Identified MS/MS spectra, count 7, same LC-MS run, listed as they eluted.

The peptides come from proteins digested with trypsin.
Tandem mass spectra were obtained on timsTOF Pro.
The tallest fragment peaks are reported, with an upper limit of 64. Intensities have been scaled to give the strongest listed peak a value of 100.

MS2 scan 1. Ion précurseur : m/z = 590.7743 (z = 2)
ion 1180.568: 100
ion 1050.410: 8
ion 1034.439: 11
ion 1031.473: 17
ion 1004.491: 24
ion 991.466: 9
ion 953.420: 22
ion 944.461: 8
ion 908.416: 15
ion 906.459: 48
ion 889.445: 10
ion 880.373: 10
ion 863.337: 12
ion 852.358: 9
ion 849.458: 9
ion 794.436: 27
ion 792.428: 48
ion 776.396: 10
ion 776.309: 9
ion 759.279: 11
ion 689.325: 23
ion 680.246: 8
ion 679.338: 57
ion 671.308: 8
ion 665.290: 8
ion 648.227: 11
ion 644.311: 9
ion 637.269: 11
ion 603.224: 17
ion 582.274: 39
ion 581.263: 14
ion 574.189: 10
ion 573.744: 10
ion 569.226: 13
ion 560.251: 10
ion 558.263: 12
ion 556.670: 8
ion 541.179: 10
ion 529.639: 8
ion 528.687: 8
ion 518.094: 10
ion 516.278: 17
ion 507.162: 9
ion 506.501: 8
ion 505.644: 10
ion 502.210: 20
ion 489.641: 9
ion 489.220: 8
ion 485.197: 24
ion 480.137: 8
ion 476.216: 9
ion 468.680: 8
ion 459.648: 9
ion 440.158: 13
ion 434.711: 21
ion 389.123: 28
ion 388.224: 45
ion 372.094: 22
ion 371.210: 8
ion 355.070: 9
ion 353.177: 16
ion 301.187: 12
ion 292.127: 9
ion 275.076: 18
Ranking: {"C[Carbamidomethyl]NNLYQSPGK": "99%"}
Labelled peaks: 301.19 y3; 388.22 y4; 516.28 y5; 679.34 y6; 792.43 y7; 906.46 y8; 275.08 b2; 389.12 b3; 502.21 b4; 880.37 b7; 1034.44 b9; 889.45 y8-NH3; 372.09 b3-NH3; 776.31 b6-NH3; 863.34 b7-NH3; 476.22 internal YQSP

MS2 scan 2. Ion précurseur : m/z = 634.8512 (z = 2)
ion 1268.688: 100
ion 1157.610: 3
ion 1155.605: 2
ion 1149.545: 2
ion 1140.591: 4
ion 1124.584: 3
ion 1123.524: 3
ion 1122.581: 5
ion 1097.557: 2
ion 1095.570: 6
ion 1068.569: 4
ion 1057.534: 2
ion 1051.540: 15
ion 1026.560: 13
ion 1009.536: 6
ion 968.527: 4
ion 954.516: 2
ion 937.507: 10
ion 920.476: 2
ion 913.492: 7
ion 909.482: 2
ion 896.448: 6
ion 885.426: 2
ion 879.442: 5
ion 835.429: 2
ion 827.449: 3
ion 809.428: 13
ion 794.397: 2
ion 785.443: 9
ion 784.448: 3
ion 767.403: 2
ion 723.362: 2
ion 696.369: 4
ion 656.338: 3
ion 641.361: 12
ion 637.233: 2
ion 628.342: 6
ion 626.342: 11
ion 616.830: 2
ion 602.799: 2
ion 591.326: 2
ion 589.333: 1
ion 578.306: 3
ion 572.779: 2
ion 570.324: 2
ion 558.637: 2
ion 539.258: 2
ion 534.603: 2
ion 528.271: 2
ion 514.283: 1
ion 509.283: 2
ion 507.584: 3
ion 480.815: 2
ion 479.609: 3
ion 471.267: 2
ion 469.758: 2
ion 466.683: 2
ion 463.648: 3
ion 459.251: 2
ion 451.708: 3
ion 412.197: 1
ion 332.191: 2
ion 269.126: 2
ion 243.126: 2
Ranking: {"IEIERPAQNAK": "99%"}
Labelled peaks: 332.19 y3; 628.34 y6; 784.45 y7; 913.49 y8; 1026.56 y9; 1155.61 y10; 578.31 y10^2; 641.36 b5; 937.51 b8; 1051.54 b9; 1122.58 b10; 767.40 y7-NH3; 896.45 y8-NH3; 1009.54 y9-NH3; 920.48 b8-NH3; 626.34 parent-NH3^2; 1268.69 parent; 528.27 internal EIER

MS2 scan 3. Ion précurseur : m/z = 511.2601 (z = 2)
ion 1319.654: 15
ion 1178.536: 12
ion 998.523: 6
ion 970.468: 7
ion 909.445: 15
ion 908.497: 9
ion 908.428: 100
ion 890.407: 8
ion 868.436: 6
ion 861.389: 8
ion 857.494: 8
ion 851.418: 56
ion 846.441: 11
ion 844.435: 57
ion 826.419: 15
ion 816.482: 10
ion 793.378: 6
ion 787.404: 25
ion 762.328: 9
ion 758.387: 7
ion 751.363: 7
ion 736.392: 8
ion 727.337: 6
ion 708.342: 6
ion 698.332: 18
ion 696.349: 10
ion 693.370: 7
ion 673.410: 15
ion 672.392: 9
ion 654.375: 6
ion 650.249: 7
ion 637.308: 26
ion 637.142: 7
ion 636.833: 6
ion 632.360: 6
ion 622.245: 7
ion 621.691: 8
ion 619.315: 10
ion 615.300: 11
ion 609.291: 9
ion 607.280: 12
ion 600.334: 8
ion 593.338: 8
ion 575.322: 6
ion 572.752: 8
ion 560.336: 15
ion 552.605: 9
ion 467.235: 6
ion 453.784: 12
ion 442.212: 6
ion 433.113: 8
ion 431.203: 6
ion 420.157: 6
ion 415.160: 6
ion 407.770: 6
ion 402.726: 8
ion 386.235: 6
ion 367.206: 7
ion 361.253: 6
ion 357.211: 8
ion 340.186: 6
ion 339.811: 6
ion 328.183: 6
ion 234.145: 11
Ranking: {"IGDVM[Oxidation]ETLK": "95%"}
Labelled peaks: 736.39 y6; 851.42 y7; 908.43 y8; 762.33 b7; 619.32 y5-H2O; 672.39 y6-CH4SO; 698.33 b7-CH4SO

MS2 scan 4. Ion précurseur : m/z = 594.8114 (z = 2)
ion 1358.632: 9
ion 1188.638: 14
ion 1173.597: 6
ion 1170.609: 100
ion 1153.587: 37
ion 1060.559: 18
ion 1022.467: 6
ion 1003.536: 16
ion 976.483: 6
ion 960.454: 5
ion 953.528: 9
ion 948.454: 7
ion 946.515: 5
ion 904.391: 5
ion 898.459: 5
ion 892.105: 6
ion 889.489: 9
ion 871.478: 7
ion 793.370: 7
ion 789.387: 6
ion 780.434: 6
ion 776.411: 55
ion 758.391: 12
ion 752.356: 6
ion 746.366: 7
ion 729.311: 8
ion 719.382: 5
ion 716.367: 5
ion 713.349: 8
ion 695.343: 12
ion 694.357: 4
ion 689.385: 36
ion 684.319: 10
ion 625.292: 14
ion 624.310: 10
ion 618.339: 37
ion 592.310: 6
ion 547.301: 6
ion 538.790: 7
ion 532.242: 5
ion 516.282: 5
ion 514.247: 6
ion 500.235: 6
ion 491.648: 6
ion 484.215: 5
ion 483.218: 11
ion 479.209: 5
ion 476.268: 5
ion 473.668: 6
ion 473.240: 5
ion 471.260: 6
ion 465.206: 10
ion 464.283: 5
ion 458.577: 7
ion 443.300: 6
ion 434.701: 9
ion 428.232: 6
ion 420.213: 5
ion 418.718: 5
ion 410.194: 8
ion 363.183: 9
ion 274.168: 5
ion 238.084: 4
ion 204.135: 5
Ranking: {"QGGGLSAAALTDK": "99%"}
Labelled peaks: 363.18 y3; 476.27 y4; 547.30 y5; 618.34 y6; 689.39 y7; 776.41 y8; 889.49 y9; 946.52 y10; 1003.54 y11; 1060.56 y12; 500.24 b6; 713.35 b9; 758.39 y8-H2O; 871.48 y9-H2O; 483.22 b6-NH3; 624.31 b8-H2O; 625.29 b8-NH3; 695.34 b9-H2O

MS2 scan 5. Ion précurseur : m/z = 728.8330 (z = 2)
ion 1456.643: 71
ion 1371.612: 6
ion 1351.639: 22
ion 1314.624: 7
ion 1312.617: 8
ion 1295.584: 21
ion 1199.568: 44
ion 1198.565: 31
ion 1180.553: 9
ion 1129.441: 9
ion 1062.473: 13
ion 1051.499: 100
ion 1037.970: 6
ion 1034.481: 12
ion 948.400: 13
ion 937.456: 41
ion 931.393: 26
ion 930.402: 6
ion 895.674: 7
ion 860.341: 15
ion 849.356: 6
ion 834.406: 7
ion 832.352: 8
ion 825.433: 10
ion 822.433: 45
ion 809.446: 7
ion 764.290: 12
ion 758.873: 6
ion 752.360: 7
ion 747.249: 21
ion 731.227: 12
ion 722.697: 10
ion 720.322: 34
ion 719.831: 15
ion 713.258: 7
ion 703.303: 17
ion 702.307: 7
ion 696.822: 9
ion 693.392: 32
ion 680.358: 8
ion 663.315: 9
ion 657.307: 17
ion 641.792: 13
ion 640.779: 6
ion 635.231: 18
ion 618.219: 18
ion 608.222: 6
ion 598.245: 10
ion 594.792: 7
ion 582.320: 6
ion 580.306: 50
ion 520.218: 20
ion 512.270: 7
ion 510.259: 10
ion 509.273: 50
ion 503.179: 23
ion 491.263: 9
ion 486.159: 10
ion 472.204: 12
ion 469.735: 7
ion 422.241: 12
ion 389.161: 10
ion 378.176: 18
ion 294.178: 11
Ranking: {"SGNFNDEIASQFK": "99%"}
Labelled peaks: 294.18 y2; 422.24 y3; 509.27 y4; 580.31 y5; 693.39 y6; 822.43 y7; 937.46 y8; 1051.50 y9; 1198.57 y10; 1312.62 y11; 520.22 b5; 635.23 b6; 764.29 b7; 948.40 b9; 491.26 y4-H2O; 1034.48 y9-NH3; 1180.55 y10-H2O; 1295.58 y11-NH3; 1351.64 y12-H2O; 503.18 b5-NH3; 618.22 b6-NH3; 747.25 b7-NH3; 860.34 b8-NH3; 930.40 b9-H2O; 931.39 b9-NH3; 719.83 parent-H2O^2; 720.32 parent-NH3^2; 472.20 internal NDEI; 1199.57 y10+i

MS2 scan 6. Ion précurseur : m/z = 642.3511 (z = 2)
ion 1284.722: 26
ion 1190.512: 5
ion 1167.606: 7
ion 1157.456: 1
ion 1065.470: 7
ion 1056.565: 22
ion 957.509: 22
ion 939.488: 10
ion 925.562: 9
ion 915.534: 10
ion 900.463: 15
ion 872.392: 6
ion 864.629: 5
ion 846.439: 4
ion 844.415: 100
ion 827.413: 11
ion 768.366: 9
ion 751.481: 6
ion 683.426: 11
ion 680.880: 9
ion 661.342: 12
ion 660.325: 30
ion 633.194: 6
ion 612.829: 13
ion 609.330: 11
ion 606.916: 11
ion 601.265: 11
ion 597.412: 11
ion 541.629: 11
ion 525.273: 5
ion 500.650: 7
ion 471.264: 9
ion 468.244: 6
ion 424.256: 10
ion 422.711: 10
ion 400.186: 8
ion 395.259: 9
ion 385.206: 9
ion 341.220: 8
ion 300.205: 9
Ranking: {"VGAVLPSPDGPFK": "90%"}
Labelled peaks: 660.33 y6; 844.42 y8; 422.71 y8^2; 1056.57 y10; 939.49 y9-H2O; 1167.61 y12-NH3

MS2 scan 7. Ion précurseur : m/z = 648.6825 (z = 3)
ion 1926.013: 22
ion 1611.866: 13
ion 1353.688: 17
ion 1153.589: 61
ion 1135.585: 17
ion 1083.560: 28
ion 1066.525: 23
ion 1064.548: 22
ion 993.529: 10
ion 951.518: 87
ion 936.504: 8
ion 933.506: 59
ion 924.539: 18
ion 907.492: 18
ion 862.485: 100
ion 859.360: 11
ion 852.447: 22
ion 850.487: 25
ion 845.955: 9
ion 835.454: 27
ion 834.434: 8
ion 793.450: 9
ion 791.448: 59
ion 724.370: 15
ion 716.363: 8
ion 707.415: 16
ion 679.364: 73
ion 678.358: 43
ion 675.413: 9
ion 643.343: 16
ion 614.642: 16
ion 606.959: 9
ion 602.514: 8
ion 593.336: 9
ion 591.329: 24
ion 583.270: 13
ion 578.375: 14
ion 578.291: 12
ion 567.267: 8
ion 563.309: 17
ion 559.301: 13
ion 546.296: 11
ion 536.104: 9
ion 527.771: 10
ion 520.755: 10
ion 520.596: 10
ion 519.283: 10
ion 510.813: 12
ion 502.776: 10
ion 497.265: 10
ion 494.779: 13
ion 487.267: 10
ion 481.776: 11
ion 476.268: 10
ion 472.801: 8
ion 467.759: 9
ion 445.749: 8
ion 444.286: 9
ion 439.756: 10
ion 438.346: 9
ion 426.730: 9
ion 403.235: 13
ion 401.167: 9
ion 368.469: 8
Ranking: {"VGVLHSLSGTMAISETTLK": "90%"}
Labelled peaks: 591.33 y5; 678.36 y6; 791.45 y7; 862.49 y8; 993.53 y9; 497.27 y9^2; 593.34 b6; 793.45 b8; 850.49 b9; 951.52 b10; 476.27 b10^2; 1153.59 b12; 1353.69 b14; 444.29 y4-H2O; 933.51 b10-H2O; 1064.55 b11-H2O; 1135.59 b12-H2O